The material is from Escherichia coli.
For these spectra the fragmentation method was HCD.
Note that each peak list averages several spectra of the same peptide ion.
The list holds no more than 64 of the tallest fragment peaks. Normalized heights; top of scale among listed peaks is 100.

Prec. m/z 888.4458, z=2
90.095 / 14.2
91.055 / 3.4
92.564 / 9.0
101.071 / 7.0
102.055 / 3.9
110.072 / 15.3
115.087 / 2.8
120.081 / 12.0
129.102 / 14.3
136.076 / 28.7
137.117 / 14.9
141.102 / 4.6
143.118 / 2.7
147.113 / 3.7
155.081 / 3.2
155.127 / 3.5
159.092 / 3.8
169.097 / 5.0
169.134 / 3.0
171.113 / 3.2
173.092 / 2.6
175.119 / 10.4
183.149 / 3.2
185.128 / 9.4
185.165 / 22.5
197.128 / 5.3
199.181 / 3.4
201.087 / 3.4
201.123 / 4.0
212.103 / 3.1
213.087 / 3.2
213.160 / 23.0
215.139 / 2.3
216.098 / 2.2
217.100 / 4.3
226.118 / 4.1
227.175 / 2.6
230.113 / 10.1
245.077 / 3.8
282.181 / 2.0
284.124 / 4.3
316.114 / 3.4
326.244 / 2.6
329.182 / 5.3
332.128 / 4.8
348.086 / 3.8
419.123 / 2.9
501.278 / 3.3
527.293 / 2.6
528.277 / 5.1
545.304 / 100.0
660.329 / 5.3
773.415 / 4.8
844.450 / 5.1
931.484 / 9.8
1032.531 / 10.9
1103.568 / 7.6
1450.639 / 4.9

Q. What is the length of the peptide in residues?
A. Residue count: 17.

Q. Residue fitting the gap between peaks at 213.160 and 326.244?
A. The two peaks differ by 113.084; this matches leucine or isoleucine (L/I), residue mass 113.084.

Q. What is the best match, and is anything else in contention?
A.
* VLLCDEATSALDPATTR	99%

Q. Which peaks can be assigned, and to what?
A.
102.055	E immonium
141.102	internal PA-CO
155.081	internal AT-H2O
169.097	internal PA
173.092	internal AT
175.119	y1
185.128	internal AL
185.165	a2
199.181	internal LL-CO
201.087	internal EA
213.087	internal DP
213.160	b2
217.100	internal LC
227.175	internal LL
245.077	internal DE
284.124	internal DPA
316.114	internal DEA
326.244	b3
332.128	internal LCD
348.086	internal CDE
419.123	internal CDEA
527.293	y5-H2O
528.277	y5-NH3
545.304	y5
660.329	y6
773.415	y7
844.450	y8
931.484	y9
1032.531	y10
1103.568	y11
1450.639	y14

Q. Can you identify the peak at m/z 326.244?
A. It is b3 at m/z 326.244: the first 3 residues (VLL), charge 1+.

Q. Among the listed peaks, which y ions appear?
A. y1, y5, y6, y7, y8, y9, y10, y11 and y14.

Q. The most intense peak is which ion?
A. What appears at m/z 545.304 is y5, namely the last 5 residues (PATTR), charge 1+.